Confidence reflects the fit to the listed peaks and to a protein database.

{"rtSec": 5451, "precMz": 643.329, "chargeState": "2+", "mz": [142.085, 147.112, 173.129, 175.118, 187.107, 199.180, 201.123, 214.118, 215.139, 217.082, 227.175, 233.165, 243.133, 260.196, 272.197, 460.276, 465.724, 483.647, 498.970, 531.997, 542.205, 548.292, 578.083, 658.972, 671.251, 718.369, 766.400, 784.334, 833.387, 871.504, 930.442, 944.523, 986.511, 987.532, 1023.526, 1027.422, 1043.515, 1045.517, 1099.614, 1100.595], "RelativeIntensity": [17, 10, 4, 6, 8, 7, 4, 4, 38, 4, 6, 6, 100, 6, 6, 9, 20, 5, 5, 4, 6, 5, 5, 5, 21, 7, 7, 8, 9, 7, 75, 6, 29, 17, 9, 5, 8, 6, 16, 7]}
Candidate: IEIPDEEAEIK (0.99)
Mods: none
Monoisotopic mass: 1284.6449 Da
Bond coverage: 7 of 10
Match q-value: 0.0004
Protein match: Glycosyl transferase family 1 (B9G79_11685, A0A1Z3N9N1)
Position in protein: 302-312
Species: Bdellovibrio bacteriovorus
Precursor neutral mass: 1284.643 Da
Peak assignments: 147.112 y1; 215.139 a2; 243.133 b2; 260.196 y2; 460.276 y4; 465.724 y8 2+; 542.205 int. PDEEA; 671.251 int. PDEEAE; 718.369 y6; 833.387 y7; 930.442 y8; 1043.515 y9

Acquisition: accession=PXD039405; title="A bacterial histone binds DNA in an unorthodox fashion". Experimental condition: organism: Bdellovibrio bacteriovorus; material: cells; extract: whole cell extract; method: Q Exactive, HCD, 120 min gradient. The proteins underwent trypsin digestion. Spectra were acquired by HCD fragmentation.